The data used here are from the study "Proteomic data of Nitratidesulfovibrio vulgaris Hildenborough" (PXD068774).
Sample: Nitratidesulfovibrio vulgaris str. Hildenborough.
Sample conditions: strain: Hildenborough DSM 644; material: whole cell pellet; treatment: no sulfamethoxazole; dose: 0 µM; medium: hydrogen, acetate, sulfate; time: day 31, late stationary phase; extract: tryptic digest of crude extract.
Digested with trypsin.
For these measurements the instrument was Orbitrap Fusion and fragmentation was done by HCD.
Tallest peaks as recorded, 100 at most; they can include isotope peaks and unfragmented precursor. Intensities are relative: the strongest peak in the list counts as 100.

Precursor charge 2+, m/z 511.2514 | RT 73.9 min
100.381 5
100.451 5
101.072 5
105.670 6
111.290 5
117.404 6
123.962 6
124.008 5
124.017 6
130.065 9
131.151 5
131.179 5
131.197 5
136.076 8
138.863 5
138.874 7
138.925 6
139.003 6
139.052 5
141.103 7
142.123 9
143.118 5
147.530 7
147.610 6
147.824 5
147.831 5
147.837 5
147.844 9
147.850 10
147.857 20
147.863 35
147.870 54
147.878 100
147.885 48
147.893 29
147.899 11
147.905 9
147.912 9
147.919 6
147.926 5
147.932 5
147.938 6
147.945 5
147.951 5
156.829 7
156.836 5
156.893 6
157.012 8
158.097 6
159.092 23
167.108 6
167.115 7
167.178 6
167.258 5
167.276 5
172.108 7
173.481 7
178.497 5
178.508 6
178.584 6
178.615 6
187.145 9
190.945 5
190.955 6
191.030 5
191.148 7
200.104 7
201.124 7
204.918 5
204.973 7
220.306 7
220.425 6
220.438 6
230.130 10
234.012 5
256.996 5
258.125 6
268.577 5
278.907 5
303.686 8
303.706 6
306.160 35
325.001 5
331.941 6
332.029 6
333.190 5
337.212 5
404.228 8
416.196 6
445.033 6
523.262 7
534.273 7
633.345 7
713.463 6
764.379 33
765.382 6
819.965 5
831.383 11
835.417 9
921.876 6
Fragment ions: y_2 +MR 306.160, y_4 +ID 534.273, y_5 +V 633.345, y_6 +M 764.379, y_7 +A 835.417, b_2 +WA 258.125, a_2 230.130, immonium W 159.092, y_6 isotope 765.382
Call: WAMVIDMR
Match confidence: fairly confident, 90%
Other contenders: none
Chemical formula: C45H72N12O11S2
Precursor mass error: -0.2 ppm
Explained intensity: 14%
Cleavages seen: 5 of 7
Protein match: Reductase, iron-sulfur binding subunit, putative (DVU_1287, Q72CJ6)
Organism: Nitratidesulfovibrio vulgaris
Precursor neutral mass: 1020.488 Da
Order taken from the database: I5-D6, M7-R8